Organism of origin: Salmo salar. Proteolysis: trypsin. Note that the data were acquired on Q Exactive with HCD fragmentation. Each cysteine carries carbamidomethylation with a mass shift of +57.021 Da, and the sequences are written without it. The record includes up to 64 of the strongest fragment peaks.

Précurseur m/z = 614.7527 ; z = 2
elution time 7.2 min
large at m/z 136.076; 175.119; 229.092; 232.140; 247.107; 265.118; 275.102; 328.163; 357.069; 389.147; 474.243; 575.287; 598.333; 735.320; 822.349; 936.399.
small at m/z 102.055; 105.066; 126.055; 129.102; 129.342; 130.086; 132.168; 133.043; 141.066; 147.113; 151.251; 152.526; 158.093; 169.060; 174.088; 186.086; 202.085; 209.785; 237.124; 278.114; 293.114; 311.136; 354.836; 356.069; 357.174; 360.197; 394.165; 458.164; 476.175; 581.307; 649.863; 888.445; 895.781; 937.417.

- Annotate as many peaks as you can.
  175.12  y1 +R
232.14  y2 +G
360.20  y3 +Q
474.24  y4 +N
575.29  y5 +T
735.32  y6 +C
822.35  y7 +S
936.40  y8 +N
293.11  b2 +EY
158.09  y1-NH3
275.10  b2-H2O
389.15  b3-H2O
476.18  b4-H2O
102.06  a1
265.12  a2
186.09  internal QG
278.11  internal YN
133.04  immonium C(cam)
136.08  immonium Y

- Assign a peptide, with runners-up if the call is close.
  EYNSCTNQGR
Reliability: confident